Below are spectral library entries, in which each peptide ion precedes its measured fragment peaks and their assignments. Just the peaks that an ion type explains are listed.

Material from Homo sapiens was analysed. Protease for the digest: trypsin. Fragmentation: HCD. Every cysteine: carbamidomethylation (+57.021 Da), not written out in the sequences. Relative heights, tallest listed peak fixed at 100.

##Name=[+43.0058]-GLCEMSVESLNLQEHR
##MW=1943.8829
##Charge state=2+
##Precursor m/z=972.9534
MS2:
102.055/7% [immonium E]; 110.071/25% [immonium H]; 133.043/95% [immonium C(cam)]; 158.092/8% [y1-NH3]; 159.113/7% [internal-SV-CO];
175.119/100% [y1]; 186.123/16% [a2]; 187.108/5% [internal-SV]; 214.118/61% [b2]; 262.086/20% [internal-CE-CO];
274.121/8% [internal-LC]; 290.080/94% [internal-CE]; 295.151/9% [y2-NH3]; 312.178/76% [y2]; 374.149/53% [b3];
403.164/19% [internal-LCE]; 421.120/21% [internal-CEM]; 441.220/13% [y3]; 503.191/44% [b4]; 569.277/17% [y4];
682.363/16% [y5]; 779.384/8% [y6-NH3]; 796.406/43% [y6]; 909.488/15% [y7]; 996.522/57% [y8];
1107.555/11% [y9-H2O]; 1108.542/12% [y9-NH3]; 1125.564/73% [y9]; 1224.633/27% [y10]; 1311.665/41% [y11];
1442.706/15% [y12]
Chance of being right: 0.99